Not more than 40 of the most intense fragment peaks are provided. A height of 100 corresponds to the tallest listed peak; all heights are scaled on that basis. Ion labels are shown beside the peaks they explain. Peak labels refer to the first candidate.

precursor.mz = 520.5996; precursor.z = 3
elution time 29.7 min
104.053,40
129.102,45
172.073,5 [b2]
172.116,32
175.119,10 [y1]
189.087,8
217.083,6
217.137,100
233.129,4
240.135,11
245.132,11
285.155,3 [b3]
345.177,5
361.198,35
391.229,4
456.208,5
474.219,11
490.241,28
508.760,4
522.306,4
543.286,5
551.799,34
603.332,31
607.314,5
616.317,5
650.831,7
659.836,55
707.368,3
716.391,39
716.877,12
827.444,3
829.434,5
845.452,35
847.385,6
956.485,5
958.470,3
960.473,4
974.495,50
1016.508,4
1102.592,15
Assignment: NGIPYPWHYGVTR
Est. probability: 0.45

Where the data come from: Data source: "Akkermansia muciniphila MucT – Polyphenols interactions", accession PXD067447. Source organism: Akkermansia muciniphila ATCC BAA-835. The protein sample was treated with trypsin for digestion. For these measurements the instrument was Orbitrap Exploris 480 and fragmentation was done by HCD.